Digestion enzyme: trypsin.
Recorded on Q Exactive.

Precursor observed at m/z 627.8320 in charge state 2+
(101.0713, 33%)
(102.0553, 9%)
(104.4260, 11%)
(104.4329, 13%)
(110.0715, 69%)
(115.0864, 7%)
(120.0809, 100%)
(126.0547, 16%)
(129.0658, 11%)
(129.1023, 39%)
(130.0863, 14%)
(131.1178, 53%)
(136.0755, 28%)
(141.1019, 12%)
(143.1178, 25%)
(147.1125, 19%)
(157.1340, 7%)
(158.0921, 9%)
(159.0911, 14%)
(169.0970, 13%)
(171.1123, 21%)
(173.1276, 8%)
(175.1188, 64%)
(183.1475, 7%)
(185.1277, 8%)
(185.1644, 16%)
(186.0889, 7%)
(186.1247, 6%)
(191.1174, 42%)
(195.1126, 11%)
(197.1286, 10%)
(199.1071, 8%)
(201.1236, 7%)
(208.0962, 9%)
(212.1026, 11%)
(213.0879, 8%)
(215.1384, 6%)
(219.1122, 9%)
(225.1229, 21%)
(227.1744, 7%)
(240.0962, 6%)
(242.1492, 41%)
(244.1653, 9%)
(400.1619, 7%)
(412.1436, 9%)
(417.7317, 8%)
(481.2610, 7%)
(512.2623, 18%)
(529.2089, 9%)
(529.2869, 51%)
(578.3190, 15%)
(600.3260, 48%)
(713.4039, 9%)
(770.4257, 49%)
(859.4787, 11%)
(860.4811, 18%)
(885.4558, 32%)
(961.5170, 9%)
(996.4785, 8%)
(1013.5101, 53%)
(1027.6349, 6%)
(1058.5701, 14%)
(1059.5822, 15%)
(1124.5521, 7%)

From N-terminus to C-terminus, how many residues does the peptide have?
Residue count: 11.

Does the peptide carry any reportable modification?
None to report.

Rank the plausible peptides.
LQQDGLAPAWR (0.99)

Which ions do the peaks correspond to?
imm(Q) at 101.0713; y1-NH3 at 158.0921; imm(W) at 159.0911; y1 at 175.1188; b2-NH3 at 225.1229; b2 at 242.1492; y4-NH3 at 512.2623; y4 at 529.2869; y5 at 600.3260; y6 at 713.4039; y7 at 770.4257; y8 at 885.4558; y9-NH3 at 996.4785; y9 at 1013.5101; y10-NH3 at 1124.5521